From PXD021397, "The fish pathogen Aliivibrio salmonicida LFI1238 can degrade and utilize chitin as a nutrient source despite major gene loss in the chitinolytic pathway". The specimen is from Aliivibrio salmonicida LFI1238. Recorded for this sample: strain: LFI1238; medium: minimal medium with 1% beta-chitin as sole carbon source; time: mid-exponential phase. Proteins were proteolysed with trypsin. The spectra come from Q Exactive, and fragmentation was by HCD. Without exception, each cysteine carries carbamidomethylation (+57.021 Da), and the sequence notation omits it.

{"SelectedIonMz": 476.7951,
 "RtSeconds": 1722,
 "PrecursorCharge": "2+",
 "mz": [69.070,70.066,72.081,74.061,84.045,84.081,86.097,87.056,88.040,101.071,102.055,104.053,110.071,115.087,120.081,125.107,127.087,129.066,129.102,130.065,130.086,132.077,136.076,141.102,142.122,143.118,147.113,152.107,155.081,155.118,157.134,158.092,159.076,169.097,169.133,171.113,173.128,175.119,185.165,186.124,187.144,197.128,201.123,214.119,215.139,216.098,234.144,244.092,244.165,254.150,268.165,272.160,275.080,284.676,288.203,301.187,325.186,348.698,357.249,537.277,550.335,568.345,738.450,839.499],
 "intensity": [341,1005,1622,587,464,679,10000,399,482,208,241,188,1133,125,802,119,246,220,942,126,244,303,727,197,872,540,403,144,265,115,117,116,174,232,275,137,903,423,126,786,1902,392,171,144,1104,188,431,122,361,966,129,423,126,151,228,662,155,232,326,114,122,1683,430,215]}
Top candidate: ITGIPGIGPK (very high)
Modifications: none
Molecular formula: C44H77N11O12
Mass error: +0.3 ppm
Intensity explained: 63%
Bond coverage: 7 of 9
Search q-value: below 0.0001
Species: Aliivibrio salmonicida
Residues the ladder does not order: P5-I7
Assigned peaks: 86.10 [immonium L/I], 187.14 [a2], 568.35 [y6], 215.14 [b2], 70.07 [immonium P], 254.15 [b3-18], 129.10 [y1-18], 84.08 [immonium K-17], 301.19 [y3], 74.06 [immonium T], 143.12 [GI-28 internal], 738.45 [y8], 272.16 [b3], 147.11 [y1], 197.13 [b2-18], 244.17 [y2], 155.08 [PG internal], 127.09 [PG-28 internal], 130.09 [y1-17], 839.50 [y9], 159.08 [TG internal], 325.19 [GIPG internal], 284.68 [y6(2+)], 171.11 [GI internal], 268.17 [GIP internal]